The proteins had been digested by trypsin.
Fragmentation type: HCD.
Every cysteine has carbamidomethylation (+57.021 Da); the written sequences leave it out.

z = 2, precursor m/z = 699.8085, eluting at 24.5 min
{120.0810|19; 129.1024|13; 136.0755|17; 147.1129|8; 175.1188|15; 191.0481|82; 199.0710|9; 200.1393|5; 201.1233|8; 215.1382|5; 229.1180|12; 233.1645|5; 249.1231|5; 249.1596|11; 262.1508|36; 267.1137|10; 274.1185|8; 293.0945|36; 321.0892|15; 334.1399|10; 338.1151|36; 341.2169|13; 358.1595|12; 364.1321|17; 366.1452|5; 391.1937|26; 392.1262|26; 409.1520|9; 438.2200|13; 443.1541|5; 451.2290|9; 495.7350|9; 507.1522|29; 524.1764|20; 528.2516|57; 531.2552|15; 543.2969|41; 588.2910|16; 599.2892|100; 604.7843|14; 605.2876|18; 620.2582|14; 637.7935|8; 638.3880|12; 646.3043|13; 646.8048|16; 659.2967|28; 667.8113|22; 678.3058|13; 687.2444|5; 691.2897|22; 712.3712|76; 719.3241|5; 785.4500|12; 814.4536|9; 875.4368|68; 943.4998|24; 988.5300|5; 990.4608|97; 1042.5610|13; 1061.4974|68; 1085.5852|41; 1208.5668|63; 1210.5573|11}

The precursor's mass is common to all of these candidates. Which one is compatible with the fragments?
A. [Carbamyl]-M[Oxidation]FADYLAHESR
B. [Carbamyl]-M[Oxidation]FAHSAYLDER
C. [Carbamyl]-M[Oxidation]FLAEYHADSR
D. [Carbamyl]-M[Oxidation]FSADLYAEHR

[Carbamyl]-M[Oxidation]FADYLAHESR, candidate A. Number of matched b and y ions: 19 for A, 10 for B, 8 for C and 7 for D.

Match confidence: 99%
Explained peaks: 175.1188 [y1], 262.1508 [y2], 391.1937 [y3], 528.2516 [y4], 599.2892 [y5], 712.3712 [y6], 875.4368 [y7], 438.2200 [y7++], 990.4608 [y8], 495.7350 [y8++], 1061.4974 [y9], 531.2552 [y9++], 1208.5668 [y10], 604.7843 [y10++], 191.0481 [b1], 338.1151 [b2], 409.1520 [b3], 524.1764 [b4], 687.2444 [b5], 274.1185 [b2-CH4SO], 667.8113 [p-CH4SO++], 691.2897 [p-NH3++], 334.1399 [internal FAD], 451.2290 [internal LAHE], 120.0810 [immonium F], 136.0755 [immonium Y], 605.2876 [y10++ isotope]